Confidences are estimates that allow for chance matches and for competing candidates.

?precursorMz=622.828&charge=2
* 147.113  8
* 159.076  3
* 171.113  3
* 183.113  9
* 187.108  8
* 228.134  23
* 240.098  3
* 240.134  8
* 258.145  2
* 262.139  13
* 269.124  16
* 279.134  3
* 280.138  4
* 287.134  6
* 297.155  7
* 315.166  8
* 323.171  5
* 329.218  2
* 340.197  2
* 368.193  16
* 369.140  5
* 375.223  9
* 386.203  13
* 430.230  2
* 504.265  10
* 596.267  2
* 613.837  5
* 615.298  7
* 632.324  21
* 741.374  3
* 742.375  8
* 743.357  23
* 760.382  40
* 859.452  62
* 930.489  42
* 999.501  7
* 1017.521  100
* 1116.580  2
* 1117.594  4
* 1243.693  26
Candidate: GAVSAVQQELDK (very high, 99%)
Elemental formula: C52H89N15O20 | Theoretical neutral mass: 1243.6408 Da | Share of listed intensity explained: 83% | Backbone bonds with an ion: 10 of 11 | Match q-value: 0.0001 | Organism: Mus musculus | Observed mass: 1243.641 Da | Stretches of unproven order: G1-A2
Assignments: {"y1": 147.113, "SA internal": 159.076, "AV internal": 171.113, "VS internal": 187.108, "b3": 228.134, "AVS-H2O internal": 240.134, "AVS internal": 258.145, "y2": 262.139, "b4-H2O": 297.155, "b4": 315.166, "b5-H2O": 368.193, "y3": 375.223, "b5": 386.203, "y7++": 430.230, "y4": 504.265, "y5-NH3": 615.298, "y5": 632.324, "y6-H2O": 742.375, "y6-NH3": 743.357, "y6": 760.382, "y7": 859.452, "y8": 930.489, "y9-H2O": 999.501, "y9": 1017.521, "y10": 1116.580}

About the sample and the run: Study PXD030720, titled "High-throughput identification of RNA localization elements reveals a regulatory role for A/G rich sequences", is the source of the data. The sample is from Mus musculus. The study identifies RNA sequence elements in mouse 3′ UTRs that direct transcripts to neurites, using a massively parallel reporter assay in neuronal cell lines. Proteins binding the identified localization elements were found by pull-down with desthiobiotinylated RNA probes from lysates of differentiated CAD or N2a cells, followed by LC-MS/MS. Desthiobiotinylated in vitro transcribed RNA probes on streptavidin beads incubated with differentiated CAD or N2a cell lysate; eluates TCA-precipitated, microwave-assisted trypsin digestion; nanoAcquity UPLC with Q Exactive, HCD; MaxQuant label-free. The sample: material: RNA pull-down eluate from differentiated neuronal cell lysate; extract: desthiobiotinylated RNA affinity purification. enzyme=trypsin. MS instrument: Q Exactive HF. The peak lists were processed by MaxQuant, which moves fragments of known charge to their 1+ m/z.